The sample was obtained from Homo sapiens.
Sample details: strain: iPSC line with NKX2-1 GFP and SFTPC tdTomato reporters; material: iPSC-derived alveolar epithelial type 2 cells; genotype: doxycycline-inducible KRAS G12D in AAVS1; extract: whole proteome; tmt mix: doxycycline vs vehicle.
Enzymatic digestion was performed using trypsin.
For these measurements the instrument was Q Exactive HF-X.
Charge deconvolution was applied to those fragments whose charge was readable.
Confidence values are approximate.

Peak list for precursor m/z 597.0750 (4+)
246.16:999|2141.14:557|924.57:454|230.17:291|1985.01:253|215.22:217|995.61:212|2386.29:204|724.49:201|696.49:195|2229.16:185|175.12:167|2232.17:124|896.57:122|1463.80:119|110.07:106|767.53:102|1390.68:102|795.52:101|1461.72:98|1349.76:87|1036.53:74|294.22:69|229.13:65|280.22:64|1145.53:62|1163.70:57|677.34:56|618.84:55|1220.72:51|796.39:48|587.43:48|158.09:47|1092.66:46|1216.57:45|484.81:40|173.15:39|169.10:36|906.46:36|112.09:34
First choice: (+229.16)-K(+229.16)HAEAPAGENPPRGPGDAR 0.99
Peak annotations: 110.07 Imm-H, 112.09 Imm-R-NH3, 158.09 y1-NH3, 169.10 int AP, 175.12 y1, 229.13 y2-NH3, 230.17 intact tag, 246.16 y2, 294.22 b1^2+, 587.43 b1, 696.49 a2, 724.49 b2, 767.53 a3, 795.52 b3, 896.57 a4, 924.57 b4, 995.61 b5, 1036.53 y10, 1092.66 b6, 1163.70 b7, 1220.72 b8, 1349.76 b9, 1390.68 y14, 1461.72 y15, 1463.80 b10